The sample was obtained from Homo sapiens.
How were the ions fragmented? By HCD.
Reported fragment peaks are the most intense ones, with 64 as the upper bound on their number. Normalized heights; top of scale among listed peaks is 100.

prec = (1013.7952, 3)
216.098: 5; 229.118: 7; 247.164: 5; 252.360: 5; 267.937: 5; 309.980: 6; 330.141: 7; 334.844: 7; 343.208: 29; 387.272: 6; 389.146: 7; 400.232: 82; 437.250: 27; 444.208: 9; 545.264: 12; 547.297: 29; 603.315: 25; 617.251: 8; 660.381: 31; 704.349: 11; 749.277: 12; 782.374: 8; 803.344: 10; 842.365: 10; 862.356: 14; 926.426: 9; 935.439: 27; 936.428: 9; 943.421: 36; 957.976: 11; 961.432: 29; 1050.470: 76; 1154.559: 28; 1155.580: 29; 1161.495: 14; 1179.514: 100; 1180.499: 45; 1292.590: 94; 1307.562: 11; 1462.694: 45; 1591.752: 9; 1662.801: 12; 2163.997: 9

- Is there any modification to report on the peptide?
  Yes. Present: carbamidomethylation on C6 and carbamidomethylation on C21.

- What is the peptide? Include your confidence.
  ASSDLC[+57.0215]DLVSNQSAEGLLEDC[+57.0215]DLFGPAR
Probability correct: 0.99
Other contenders: none

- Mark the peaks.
  m/z 343.208: y3
m/z 400.232: y4
m/z 547.297: y5
m/z 660.381: y6
m/z 935.439: y8
m/z 1050.470: y9
m/z 1179.514: y10
m/z 1292.590: y11
m/z 1462.694: y13
m/z 1591.752: y14
m/z 1662.801: y15
m/z 749.277: b7
m/z 862.356: b8
m/z 961.432: b9
m/z 1161.495: y10-H2O
m/z 943.421: b9-H2O
m/z 216.098: int QS
m/z 229.118: int DL
m/z 330.141: int SNQ
m/z 389.146: int DLC[+57.0215]

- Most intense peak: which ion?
  It is y10 at m/z 1179.514: the last 10 residues (EDCDLFGPAR), charge 1+.

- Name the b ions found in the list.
  b7, b8 and b9.

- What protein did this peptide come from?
  Zinc finger MYM-type protein 3 (ZMYM3, Q14202), residues 948 to 975.

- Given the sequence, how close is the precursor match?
  m/z (calc) = 1013.7939; error = +1.3 ppm.